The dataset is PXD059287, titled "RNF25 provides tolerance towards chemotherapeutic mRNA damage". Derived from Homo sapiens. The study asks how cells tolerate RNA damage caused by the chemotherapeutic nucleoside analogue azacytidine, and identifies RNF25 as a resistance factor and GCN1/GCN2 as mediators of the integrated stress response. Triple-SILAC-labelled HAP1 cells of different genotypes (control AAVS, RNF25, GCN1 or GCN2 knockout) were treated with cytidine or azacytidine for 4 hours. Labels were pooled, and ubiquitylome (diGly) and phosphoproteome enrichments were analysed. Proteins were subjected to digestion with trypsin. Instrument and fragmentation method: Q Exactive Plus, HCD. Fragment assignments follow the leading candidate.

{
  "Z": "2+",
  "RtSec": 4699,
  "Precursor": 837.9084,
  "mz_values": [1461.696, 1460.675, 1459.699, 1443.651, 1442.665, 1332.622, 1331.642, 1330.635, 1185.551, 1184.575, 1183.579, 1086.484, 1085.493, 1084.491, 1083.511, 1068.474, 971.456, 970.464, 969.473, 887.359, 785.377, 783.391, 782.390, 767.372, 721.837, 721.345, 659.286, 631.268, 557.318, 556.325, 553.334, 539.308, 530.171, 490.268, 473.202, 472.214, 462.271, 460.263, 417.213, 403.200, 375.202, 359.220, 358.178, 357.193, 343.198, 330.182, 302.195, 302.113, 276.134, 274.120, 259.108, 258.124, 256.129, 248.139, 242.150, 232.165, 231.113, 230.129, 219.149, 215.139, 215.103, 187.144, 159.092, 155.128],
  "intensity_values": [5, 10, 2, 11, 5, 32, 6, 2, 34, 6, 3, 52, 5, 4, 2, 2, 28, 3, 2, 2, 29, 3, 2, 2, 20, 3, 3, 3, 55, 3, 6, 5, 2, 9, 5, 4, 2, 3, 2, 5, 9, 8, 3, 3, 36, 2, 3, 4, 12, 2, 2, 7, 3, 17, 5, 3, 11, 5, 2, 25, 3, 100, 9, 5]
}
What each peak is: 155.13 [y1 +K[+8.0142]] | 302.20 [y2 +F] | 359.22 [y3 +G] | 460.26 [y4 +T] | 557.32 [y5 +P] | 785.38 [y6 +C[+125.0477]] | 971.46 [y7 +W] | 1086.48 [y8 +D] | 1185.55 [y9 +V] | 1332.62 [y10 +F] | 1460.68 [y11 +Q] | 215.14 [b2 +TI] | 343.20 [b3 +Q] | 490.27 [b4 +F] | 539.31 [y5-18] | 767.37 [y6-18] | 1068.47 [y8-18] | 1442.67 [y11-18] | 1443.65 [y11-17] | 721.84 [y11-18^2+] | 187.14 [a2] | 462.27 [a4] | 215.10 [int. VD] | 242.15 [int. IQ] | 248.14 [int. QF-28] | 256.13 [int. PTG] | 274.12 [int. DW-28] | 276.13 [int. QF] | 302.11 [int. DW] | 375.20 [int. QFV] | 403.20 [int. PTGF] | 530.17 [int. DWC[+125.0477]] | 159.09 [W immonium]
Best match: TIQFVDWC[+125.0477]PTGFK[+8.0142]
Probability correct: 90%
Neutral mass: 1673.802 Da